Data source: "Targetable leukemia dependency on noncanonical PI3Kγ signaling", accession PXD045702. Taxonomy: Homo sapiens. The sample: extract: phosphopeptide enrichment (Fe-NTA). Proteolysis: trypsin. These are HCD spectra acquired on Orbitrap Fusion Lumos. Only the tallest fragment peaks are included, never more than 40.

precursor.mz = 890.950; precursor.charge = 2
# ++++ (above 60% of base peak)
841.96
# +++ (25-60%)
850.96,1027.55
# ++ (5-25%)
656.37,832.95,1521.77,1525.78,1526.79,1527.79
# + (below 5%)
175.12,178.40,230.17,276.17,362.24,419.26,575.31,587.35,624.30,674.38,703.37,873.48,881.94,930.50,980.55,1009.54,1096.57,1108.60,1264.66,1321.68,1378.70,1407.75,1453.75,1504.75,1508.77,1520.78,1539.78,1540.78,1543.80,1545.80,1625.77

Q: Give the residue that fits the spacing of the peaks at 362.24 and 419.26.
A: The two peaks differ by 57.02; this matches glycine (G), residue mass 57.02.

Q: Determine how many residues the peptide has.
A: Residue count: 15.

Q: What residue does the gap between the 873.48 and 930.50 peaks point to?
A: Observed 57.02, residue mass 57.02, matched to glycine (G).

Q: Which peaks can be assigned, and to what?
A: 175.12 y_1 +R; 276.17 y_2 +T; 575.31 y_5 +GLE; 703.37 y_6 +Q; 873.48 y_8 +GL; 930.50 y_9 +G; 1027.55 y_10 +P; 362.24 b_1 +(+304.21)-G; 419.26 b_2 +G; 587.35 b_4 +PA; 1009.54 y_10-H2O; 1096.57 y_11-H3PO4; 1264.66 y_13-H3PO4; 1321.68 y_14-H3PO4; 656.37 b_5-H3PO4; 980.55 b_9-H3PO4; 1108.60 b_10-H3PO4; 1407.75 b_13-H3PO4; 841.96 parent-H3PO4^2+; 881.94 parent-H2O^2+

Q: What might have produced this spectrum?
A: (+304.21)-GGPAS(+79.97)PGGLQGLETR (99%)

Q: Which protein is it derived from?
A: Holliday junction recognition protein (HJURP, Q8NCD3), residues 469 to 483.

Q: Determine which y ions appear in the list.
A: y1, y2, y5, y6, y8, y9 and y10.